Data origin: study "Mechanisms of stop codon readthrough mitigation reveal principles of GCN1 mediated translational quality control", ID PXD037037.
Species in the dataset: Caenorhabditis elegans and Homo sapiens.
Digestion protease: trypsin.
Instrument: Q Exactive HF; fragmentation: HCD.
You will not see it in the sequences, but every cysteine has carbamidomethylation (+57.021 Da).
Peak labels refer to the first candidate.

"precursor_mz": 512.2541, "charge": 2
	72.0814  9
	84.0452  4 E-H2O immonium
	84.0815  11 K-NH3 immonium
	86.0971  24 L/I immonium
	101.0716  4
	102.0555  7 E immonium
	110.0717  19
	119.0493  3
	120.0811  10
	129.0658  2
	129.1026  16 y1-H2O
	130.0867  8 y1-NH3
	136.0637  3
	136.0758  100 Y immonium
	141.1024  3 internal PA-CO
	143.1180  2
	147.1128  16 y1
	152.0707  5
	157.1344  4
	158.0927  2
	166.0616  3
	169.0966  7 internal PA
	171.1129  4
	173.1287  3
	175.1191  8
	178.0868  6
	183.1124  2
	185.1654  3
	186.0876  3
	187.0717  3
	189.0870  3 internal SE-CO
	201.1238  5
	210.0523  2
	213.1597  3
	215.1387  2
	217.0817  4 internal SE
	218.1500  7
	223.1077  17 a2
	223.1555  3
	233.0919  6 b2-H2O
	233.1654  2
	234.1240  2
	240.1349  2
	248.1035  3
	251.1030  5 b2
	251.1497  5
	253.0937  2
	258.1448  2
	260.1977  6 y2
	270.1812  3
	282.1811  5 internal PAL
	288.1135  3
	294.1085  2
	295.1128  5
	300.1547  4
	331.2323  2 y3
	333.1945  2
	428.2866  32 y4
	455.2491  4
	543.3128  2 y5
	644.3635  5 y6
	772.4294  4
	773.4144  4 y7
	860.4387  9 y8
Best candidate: YSETDPALK
Confidence: near certain
Elemental formula: C45H70N10O17
Precursor mass error: +1.6 ppm
Intensity explained: 64%
Bonds covered: 8 of 8
Source protein: Importin N-terminal domain-containing protein (imb-2, A0A131MBF9)
Protein's organism: Caenorhabditis elegans